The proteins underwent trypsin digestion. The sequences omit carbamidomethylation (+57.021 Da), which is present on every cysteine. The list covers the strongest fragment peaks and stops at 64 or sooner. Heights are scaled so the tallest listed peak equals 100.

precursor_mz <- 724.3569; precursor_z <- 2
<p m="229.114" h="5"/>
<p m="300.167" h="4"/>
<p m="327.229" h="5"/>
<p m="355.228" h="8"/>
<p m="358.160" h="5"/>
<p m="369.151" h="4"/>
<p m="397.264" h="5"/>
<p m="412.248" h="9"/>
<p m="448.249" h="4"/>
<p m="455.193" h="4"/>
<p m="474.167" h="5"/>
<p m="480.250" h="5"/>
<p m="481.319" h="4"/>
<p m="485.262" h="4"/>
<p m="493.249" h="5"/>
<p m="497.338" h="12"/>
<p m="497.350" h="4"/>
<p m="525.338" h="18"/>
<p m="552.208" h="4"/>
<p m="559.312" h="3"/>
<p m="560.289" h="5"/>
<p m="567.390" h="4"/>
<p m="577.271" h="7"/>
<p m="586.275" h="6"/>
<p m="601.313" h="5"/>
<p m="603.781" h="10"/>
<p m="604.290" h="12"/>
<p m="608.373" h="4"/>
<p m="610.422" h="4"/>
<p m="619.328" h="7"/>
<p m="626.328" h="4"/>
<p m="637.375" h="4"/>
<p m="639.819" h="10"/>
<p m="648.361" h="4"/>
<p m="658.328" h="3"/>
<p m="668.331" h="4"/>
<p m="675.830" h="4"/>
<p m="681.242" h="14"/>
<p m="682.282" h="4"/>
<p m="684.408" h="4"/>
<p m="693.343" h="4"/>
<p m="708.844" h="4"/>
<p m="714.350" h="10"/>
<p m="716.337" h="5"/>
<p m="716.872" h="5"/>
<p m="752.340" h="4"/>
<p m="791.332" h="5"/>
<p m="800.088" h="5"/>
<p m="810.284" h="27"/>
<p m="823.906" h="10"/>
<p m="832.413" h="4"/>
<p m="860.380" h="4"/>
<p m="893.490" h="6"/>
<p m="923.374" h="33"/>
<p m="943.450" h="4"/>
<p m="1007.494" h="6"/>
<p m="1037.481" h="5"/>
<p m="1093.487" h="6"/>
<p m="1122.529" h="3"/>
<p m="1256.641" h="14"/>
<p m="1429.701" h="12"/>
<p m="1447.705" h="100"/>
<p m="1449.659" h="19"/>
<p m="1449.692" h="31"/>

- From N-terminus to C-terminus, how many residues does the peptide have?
  13 amino acid residues.

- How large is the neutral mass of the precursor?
  That works out to 1446.699 Da: (m/z − 1.00728) × 2.

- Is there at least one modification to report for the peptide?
  Yes, list oxidation on M10.

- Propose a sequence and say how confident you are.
  AGLLGLLEEM(ox)RDD
Probability correct: 99%
Runners-up: -

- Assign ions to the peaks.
  y4: 552.208
y5: 681.242
y6: 810.284
y7: 923.374
y9: 1093.487
y10++: 603.781
b4: 355.228
b5: 412.248
b6: 525.338
a6: 497.338
prec: 1447.705

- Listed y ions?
  y4, y5, y6, y7, y9 and y10.